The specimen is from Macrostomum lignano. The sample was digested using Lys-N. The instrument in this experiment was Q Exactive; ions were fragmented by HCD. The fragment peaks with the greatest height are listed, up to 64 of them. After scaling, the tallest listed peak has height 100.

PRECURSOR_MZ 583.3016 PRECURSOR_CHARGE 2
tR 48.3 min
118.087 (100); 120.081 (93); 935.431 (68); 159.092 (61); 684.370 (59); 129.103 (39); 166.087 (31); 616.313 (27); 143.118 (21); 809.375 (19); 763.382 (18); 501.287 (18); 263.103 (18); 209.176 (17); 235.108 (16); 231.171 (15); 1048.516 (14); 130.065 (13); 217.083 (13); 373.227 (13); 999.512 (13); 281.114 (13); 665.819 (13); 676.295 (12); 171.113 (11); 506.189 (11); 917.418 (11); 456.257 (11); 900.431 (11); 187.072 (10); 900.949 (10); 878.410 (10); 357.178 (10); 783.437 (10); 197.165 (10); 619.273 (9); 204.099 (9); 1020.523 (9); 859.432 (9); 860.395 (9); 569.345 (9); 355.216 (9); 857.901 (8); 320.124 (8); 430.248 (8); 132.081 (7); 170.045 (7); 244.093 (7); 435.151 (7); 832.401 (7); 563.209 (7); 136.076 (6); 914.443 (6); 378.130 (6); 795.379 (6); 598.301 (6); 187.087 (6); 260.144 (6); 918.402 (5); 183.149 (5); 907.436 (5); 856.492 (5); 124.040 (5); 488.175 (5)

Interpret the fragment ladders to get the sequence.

Taking the precursor at m/z 583.3016 with its charge of 2+, we get a neutral mass of 1164.589 Da.

b ladder, read from the N-terminal end, beginning with a proton (1.007):
b2 260.144: +259.137 = a gap that may be K + M (this step gives no order)
b3 373.227: +113.083 = L/I
b4 430.248: +57.021 = G
b5 501.287: +71.039 = A
b6 616.313: +115.026 = D
b7 763.382: +147.069 = F
b8 878.410: +115.028 = D
b9 935.431: +57.021 = G
b10 1048.516: +113.085 = L/I
MH+ - H2O - last b ion: 99.07 = V

Result: [259.137]LGADFDGLV, incomplete where a mass is shown. Leu and Ile weigh the same, so both are written L.

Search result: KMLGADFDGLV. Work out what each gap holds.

259.137: KM, 259.135 by calculation
Peptide mass: 1164.585 Da (calculated).

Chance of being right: 99%
Marked peaks:
- y1, 118.09
- imm F, 120.08
- b9, 935.43
- b6, 616.31
- int LG-CO, 143.12
- b7, 763.38
- b5, 501.29
- int DF, 263.10
- int DF-CO, 235.11
- y2, 231.17
- b10, 1048.52
- b3, 373.23
- int LG, 171.11
- b9-H2O, 917.42
- int AD, 187.07
- b8, 878.41
- int LGAD, 357.18
- a10, 1020.52
- b8-H2O, 860.40
- b3-H2O, 355.22
- int FDG, 320.12
- b4, 430.25
- int GAD, 244.09
- int DFDG, 435.15
- int DFD, 378.13
- b6-H2O, 598.30
- b2, 260.14
- b9-NH3, 918.40
- a9, 907.44